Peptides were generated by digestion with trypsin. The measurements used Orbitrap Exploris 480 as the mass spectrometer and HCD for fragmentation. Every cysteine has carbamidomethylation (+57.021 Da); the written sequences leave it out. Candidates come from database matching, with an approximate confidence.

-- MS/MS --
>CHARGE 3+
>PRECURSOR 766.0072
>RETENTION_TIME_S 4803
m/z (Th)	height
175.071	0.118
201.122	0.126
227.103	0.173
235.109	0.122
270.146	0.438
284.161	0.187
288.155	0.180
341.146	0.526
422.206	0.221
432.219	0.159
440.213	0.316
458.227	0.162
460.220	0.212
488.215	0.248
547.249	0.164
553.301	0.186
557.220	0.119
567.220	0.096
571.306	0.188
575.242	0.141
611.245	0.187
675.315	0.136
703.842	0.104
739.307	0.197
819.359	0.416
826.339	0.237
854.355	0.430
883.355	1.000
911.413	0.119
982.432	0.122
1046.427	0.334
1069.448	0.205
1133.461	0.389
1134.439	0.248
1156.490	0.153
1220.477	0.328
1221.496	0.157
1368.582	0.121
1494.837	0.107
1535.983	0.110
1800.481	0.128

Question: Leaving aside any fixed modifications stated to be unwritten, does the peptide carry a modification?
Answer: Yes, it bears oxidation on M18.

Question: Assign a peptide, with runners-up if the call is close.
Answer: SSISTLPENFSSYGSQDM[Oxidation]SSR
ID confidence: 99%

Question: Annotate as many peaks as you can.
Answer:
m/z 175.071: b(2)+
m/z 201.122: internal-SI
m/z 227.103: internal-PE
m/z 235.109: internal-FS
m/z 270.146: b(3)-H2O+
m/z 288.155: b(3)+
m/z 341.146: internal-PEN
m/z 432.219: y(4)-CH4SO+
m/z 458.227: b(5)-H2O+
m/z 488.215: internal-PENF
m/z 547.249: y(5)-CH4SO+
m/z 567.220: y(10)++
m/z 571.306: b(6)-H2O+
m/z 575.242: internal-PENFS
m/z 611.245: y(5)+
m/z 739.307: y(6)+
m/z 819.359: y(8)-CH4SO+
m/z 826.339: y(7)+
m/z 854.355: y(15)++
m/z 883.355: y(8)+
m/z 1046.427: y(9)+
m/z 1069.448: y(10)-CH4SO+
m/z 1133.461: y(10)+
m/z 1156.490: y(11)-CH4SO+
m/z 1220.477: y(11)+

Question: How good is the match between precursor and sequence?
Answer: The error is +1.6 ppm, given a calculated m/z of 766.0060.

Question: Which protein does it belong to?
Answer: UBA domain-containing protein (RvY_13575-1, A0A1D1VND8, Ramazzottius varieornatus), residues 621 to 641.